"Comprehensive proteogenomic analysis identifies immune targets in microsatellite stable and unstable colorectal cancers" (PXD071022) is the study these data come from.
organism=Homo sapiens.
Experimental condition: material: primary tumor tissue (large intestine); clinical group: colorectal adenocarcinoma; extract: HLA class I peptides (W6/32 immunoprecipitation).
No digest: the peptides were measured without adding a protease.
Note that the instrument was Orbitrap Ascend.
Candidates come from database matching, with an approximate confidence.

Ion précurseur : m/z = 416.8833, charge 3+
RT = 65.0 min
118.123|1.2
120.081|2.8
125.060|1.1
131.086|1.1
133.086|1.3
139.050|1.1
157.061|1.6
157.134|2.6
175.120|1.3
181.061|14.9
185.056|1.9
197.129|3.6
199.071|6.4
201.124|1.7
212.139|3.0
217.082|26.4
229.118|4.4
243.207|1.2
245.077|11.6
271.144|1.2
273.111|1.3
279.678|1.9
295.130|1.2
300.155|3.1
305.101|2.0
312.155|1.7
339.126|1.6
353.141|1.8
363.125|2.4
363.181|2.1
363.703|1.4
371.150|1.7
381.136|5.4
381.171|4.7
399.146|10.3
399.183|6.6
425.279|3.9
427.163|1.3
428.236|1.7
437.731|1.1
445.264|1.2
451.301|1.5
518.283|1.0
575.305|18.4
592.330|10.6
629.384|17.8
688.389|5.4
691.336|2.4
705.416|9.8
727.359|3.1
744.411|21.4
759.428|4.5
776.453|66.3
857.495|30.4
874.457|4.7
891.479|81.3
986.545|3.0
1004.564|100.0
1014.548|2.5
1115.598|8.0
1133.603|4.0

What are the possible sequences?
{"DEIDAIGGRRF": "99%"}

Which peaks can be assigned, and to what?
* 120.081 = immonium F
* 201.124 = ID-CO internal
* 217.082 = a2+
* 229.118 = ID internal
* 245.077 = b2+
* 300.155 = IDA internal
* 437.731 = y8-NH3++
* 518.283 = y4-NH3+
* 575.305 = y5-NH3+
* 592.330 = y5+
* 688.389 = y6-NH3+
* 705.416 = y6+
* 759.428 = y7-NH3+
* 776.453 = y7+
* 874.457 = y8-NH3+
* 891.479 = y8+
* 986.545 = y9-H2O+
* 1004.564 = y9+
* 1115.598 = y10-H2O+
* 1133.603 = y10+

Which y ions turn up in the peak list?
y5, y6, y7, y8, y9 and y10.

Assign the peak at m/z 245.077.
m/z 245.077 is labelled b2+, which refers to the first 2 residues (DE), charge 1+.

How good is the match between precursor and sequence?
Computed m/z 416.8826, giving +1.8 ppm error.

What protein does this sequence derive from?
26S proteasome regulatory subunit 10B (PSMC6, P62333), residues 233 to 243.